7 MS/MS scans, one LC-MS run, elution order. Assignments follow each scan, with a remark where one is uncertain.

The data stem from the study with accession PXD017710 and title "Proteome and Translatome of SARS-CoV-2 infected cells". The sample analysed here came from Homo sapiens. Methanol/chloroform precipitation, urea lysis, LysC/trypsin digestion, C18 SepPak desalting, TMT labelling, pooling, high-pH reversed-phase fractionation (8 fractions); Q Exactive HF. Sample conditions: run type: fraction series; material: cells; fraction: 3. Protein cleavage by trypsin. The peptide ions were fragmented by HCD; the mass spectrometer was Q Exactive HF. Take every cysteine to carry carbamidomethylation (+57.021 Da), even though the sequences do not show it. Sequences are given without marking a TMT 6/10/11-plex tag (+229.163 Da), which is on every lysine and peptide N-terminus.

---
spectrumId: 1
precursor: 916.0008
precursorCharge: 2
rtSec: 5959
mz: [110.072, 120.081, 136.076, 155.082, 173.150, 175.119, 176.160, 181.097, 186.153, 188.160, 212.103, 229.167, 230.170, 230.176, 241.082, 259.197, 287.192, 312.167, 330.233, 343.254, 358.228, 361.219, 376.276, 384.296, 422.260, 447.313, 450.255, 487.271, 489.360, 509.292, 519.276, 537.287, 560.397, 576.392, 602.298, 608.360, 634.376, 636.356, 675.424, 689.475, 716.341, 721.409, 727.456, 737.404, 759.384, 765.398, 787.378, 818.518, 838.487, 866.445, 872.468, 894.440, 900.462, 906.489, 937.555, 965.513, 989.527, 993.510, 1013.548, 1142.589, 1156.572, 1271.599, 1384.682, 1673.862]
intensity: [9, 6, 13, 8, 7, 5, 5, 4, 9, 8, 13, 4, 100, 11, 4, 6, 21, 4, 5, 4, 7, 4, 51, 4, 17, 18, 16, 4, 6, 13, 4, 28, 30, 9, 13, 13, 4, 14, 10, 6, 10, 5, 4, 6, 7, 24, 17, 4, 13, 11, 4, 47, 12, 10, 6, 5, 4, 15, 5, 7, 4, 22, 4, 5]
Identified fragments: {"376.28": "y1 +K", "447.31": "y2 +A", "560.40": "y3 +L", "675.42": "y4 +D", "838.49": "y5 +Y", "937.56": "y6 +V", "287.19": "b1 +G", "450.26": "b2 +Y", "537.29": "b3 +S", "636.36": "b4 +V", "765.40": "b5 +E", "894.44": "b6 +E", "993.51": "b7 +V", "1156.57": "b8 +Y", "1271.60": "b9 +D", "1384.68": "b10 +L", "519.28": "b3-H2O", "259.20": "a1", "422.26": "a2", "509.29": "a3", "608.36": "a4", "737.40": "a5", "866.45": "a6", "965.51": "a7", "136.08": "imm(Y)", "230.17": "tag ion"}
Sequence: GYSVEEVYDLAK, probability 99%

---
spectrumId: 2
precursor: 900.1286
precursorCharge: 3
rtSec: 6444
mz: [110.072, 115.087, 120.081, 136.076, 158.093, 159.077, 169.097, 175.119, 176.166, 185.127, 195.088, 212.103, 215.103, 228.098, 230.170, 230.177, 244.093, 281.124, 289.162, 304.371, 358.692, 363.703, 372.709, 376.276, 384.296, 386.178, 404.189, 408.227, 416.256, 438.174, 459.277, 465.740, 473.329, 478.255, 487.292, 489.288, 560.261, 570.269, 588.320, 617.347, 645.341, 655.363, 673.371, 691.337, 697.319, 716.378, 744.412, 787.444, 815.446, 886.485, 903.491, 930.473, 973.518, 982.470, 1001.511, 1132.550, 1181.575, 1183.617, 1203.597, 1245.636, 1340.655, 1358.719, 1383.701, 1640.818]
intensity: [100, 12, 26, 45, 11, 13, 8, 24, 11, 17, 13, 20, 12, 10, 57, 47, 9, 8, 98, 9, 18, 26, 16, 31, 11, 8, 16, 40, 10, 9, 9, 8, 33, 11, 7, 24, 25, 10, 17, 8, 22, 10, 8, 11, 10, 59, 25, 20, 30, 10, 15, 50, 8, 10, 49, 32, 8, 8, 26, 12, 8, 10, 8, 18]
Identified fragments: {"175.12": "y1 +R", "289.16": "y3 +GG", "404.19": "y4 +N[Deamidated]", "691.34": "y7 +TVS", "903.49": "y9 +VI", "1203.60": "y12 +GQD", "1340.66": "y13 +H", "459.28": "b3 +GTA", "588.32": "b4 +E", "645.34": "b5 +G", "716.38": "b6 +A", "815.45": "b7 +V", "930.47": "b8 +D", "1001.51": "b9 +A", "1132.55": "b10 +M", "1245.64": "b11 +L", "1358.72": "b12 +L", "158.09": "y1-NH3", "386.18": "y4-H2O", "617.35": "a5", "973.52": "a9", "195.09": "HG internal", "215.10": "VD internal", "244.09": "QD internal", "438.17": "HGQD internal", "110.07": "imm(H)", "230.17": "tag ion"}
Sequence: GTAEGAVDAMLLHGQDVITVSN[Deamidated]GGR, probability 98%

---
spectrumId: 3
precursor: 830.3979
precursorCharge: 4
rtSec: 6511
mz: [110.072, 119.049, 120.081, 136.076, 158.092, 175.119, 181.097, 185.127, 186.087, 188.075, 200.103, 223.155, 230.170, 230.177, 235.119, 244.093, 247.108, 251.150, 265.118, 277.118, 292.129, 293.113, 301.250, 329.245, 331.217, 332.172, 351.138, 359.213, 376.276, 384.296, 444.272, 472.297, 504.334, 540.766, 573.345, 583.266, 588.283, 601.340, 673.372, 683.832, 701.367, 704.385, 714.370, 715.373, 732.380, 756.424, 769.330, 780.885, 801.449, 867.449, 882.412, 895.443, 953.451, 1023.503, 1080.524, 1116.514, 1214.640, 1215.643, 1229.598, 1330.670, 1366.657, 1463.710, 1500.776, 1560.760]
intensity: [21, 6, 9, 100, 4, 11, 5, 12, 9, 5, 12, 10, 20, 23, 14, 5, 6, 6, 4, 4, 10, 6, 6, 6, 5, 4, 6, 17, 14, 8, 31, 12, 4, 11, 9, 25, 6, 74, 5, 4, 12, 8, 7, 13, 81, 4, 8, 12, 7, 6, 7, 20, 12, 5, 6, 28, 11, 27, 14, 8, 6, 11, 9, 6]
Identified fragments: {"175.12": "y1 +R", "583.27": "y4 +NMY", "769.33": "y6 +AD", "882.41": "y7 +L", "953.45": "y8 +A", "1116.51": "y9 +Y", "1229.60": "y10 +I", "1366.66": "y11 +H", "683.83": "y11 2+", "1463.71": "y12 +P", "1560.76": "y13 +P", "780.89": "y13 2+", "359.21": "b1 +E", "472.30": "b2 +I", "601.34": "b3 +E", "732.38": "b4 +M", "895.44": "b5 +Y", "1023.50": "b6 +Q", "1080.52": "b7 +G", "158.09": "y1-NH3", "714.37": "b4-H2O", "331.22": "a1", "573.35": "a3", "704.39": "a4", "867.45": "a5", "185.13": "AL internal", "186.09": "QG internal", "200.10": "AQ internal", "223.16": "HI-CO internal", "235.12": "PH internal", "244.09": "EN internal", "251.15": "HI internal", "265.12": "YE-CO internal", "292.13": "YQ internal", "293.11": "YE internal", "332.17": "PPH internal", "110.07": "imm(H)", "136.08": "imm(Y)", "230.17": "tag ion", "715.37": "b4-H2O isotope"}
Sequence: EIEMYQGAAQYENPPHIYALADNMYR picked at isotope +2, probability 98%

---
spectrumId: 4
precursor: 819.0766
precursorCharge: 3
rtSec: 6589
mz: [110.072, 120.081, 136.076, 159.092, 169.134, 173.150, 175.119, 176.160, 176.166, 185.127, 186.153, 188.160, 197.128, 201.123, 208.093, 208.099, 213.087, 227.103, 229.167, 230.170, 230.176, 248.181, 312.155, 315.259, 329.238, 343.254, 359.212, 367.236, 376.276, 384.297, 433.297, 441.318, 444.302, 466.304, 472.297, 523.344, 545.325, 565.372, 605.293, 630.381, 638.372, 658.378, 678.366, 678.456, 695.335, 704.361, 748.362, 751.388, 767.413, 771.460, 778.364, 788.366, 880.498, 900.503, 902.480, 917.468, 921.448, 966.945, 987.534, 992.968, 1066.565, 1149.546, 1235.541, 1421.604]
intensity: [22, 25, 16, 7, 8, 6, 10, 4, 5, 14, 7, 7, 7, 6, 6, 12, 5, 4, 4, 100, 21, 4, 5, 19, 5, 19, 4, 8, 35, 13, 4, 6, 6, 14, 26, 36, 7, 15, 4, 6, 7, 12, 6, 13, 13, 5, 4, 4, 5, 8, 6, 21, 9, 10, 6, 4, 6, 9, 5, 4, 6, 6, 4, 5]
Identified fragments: {"376.28": "y1 +K", "523.34": "y2 +F", "638.37": "y3 +D", "767.41": "y4 +E", "880.50": "y5 +I", "1066.57": "y7 +AD", "778.36": "y11 2+", "343.25": "b1 +I", "472.30": "b2 +E", "658.38": "b3 +W", "771.46": "b4 +L", "900.50": "b5 +E", "987.53": "b6 +S", "695.34": "b9 2+ +HQD[Cation:Na]", "788.37": "b11 2+ +AD", "966.95": "b14 2+ +IED", "315.26": "a1", "444.30": "a2", "630.38": "a3", "110.07": "imm(H)", "120.08": "imm(F)", "159.09": "imm(W)", "230.17": "tag ion"}
Sequence: IEWLESHQDADIEDFK and a sodium ion in place of a proton (+21.982 Da), position not fixed by the fragments, probability 90%

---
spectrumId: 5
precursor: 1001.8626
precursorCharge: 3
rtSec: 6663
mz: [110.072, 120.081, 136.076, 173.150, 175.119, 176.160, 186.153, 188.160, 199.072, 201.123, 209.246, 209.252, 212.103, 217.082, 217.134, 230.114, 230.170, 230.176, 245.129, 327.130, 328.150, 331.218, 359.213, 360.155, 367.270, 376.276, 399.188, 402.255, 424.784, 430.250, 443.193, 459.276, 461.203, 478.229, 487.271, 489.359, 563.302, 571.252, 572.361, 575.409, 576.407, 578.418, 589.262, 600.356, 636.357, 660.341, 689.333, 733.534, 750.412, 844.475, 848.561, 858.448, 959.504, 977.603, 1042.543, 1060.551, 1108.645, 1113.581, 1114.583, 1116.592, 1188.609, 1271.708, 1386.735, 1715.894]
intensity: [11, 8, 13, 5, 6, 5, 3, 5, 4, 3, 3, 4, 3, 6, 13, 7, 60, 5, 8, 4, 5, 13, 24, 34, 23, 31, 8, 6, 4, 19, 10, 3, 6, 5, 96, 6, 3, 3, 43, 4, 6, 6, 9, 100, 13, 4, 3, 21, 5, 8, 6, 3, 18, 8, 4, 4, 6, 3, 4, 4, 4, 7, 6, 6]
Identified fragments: {"376.28": "y1 +K", "733.53": "y2 +K", "367.27": "y2 2+", "848.56": "y3 +D", "424.78": "y3 2+", "977.60": "y4 +E", "1108.65": "y5 +M", "1271.71": "y6 +Y", "636.36": "y6 2+", "1386.74": "y7 +D", "750.41": "y8 2+ +I", "1715.89": "y10 +TD", "858.45": "y10 2+", "359.21": "b1 +E", "430.25": "b2 +A", "487.27": "b3 +G", "600.36": "b4 +I", "844.48": "b6 +PF", "959.50": "b7 +D", "1060.55": "b8 +T", "1188.61": "b9 +Q", "1042.54": "b8-H2O", "331.22": "a1", "402.26": "a2", "459.28": "a3", "572.36": "a4", "199.07": "DT-H2O internal", "201.12": "VT internal", "212.10": "TQ-H2O internal", "217.08": "DT internal", "217.13": "PF-CO internal", "230.11": "TQ internal", "245.13": "PF internal", "360.16": "PFD internal", "461.20": "PFDT internal", "589.26": "PFDTQ internal", "120.08": "imm(F)", "136.08": "imm(Y)", "230.17": "tag ion"}
Sequence: EAGIPFDTQVTDIDYMEDKK picked at isotope +1, probability 99%

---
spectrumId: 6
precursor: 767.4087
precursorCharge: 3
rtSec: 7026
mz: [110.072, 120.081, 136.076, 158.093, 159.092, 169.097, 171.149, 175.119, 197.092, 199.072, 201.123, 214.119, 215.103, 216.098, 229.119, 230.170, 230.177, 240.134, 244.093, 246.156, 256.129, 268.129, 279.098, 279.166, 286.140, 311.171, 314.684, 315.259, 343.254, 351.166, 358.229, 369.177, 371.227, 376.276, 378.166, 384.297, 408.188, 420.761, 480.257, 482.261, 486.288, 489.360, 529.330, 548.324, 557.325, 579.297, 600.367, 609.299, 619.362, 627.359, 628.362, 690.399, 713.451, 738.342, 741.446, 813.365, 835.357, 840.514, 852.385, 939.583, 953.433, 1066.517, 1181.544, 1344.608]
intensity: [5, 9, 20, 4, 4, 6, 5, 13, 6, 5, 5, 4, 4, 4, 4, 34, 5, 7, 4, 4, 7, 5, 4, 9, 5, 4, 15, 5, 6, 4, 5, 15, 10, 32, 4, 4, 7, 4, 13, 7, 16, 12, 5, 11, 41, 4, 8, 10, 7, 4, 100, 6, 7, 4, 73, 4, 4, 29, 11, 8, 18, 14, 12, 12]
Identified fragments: {"175.12": "y1 +R", "609.30": "y5", "738.34": "y6 +E", "852.39": "y7 +N", "158.09": "y1-NH3", "835.36": "y7-NH3", "110.07": "imm(H)", "120.08": "imm(F)", "230.17": "tag ion"}
Sequence: GRAVQHREVQGNESEAFR picked at isotope +1, probability 80%

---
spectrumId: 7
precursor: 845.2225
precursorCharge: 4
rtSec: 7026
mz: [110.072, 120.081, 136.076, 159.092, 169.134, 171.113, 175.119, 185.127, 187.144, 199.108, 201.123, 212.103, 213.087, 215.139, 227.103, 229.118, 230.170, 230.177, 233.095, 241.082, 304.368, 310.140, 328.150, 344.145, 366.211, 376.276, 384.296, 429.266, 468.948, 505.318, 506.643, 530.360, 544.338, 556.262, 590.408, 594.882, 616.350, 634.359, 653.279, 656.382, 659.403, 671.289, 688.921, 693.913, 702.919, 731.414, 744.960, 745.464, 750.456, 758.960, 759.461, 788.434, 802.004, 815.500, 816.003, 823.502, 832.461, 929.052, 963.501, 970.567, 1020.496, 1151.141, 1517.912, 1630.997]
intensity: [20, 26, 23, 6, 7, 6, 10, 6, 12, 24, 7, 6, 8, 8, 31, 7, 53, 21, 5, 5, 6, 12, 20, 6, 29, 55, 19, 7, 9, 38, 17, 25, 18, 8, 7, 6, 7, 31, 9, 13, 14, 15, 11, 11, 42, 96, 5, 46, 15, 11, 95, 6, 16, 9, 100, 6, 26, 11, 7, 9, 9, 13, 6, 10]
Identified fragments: {"376.28": "y1 +K", "505.32": "y2 +E", "634.36": "y3 +E", "731.41": "y4 +P", "366.21": "y4 2+", "832.46": "y5 +T", "963.50": "y6 +M", "530.36": "b3 2+ +KKD", "594.88": "b4 2+ +E", "659.40": "b5 2+ +E", "702.92": "b6 2+ +S", "468.95": "b6 3+", "1517.91": "b7 +L", "759.46": "b7 2+", "506.64": "b7 3+", "1631.00": "b8 +I", "816.00": "b8 2+", "544.34": "b8 3+", "929.05": "b10 2+ +PE", "1151.14": "b14 2+", "616.35": "y3-H2O", "693.91": "b6-H2O 2+", "750.46": "b7-H2O 2+", "970.57": "b11-H2O 2+", "171.11": "TP-CO internal", "187.14": "TI-CO internal", "199.11": "TP internal", "201.12": "SL internal", "215.14": "TI internal", "227.10": "PE internal", "229.12": "ID internal", "233.10": "MT internal", "310.14": "PET-H2O internal", "328.15": "PET internal", "344.15": "IDD internal", "556.26": "PETID internal", "671.29": "PETIDD internal", "230.17": "tag ion"}
Sequence: KKDEESLIPETIDDLMTPEEK picked at isotope +1, probability 99%